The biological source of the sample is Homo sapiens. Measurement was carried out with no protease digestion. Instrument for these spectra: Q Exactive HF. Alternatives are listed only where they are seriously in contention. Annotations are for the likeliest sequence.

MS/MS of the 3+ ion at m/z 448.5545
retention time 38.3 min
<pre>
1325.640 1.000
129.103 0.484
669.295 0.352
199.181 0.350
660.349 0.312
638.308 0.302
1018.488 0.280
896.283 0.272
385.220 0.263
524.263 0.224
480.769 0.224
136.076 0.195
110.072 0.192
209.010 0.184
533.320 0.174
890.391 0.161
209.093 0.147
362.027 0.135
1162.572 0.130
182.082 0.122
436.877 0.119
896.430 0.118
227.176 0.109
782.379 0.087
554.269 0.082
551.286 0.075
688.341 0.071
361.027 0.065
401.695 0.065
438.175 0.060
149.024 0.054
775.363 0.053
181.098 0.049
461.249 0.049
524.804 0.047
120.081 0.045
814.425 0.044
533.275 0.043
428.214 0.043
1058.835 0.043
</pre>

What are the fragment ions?
182.082 is y1 +Y | 524.263 is y3 +WR | 638.308 is y4 +N | 775.363 is y5 +H | 890.391 is y6 +D | 1018.488 is y7 +K | 1162.572 is b9 | 209.093 is b2-H2O | 551.286 is b5-H2O | 688.341 is b6-H2O | 401.695 is b7-H2O²⁺ | 110.072 is imm. H | 136.076 is imm. Y

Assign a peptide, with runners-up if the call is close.
EPVKDHNWRY
Confidence: confident, 99%

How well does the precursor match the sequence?
Against the calculated m/z of 448.5546, the error is -0.1 ppm.

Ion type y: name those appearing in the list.
y1, y3, y4, y5, y6 and y7.

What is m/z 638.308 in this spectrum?
You are looking at y4 at m/z 638.308, which corresponds to the last 4 residues (NWRY), charge 1+.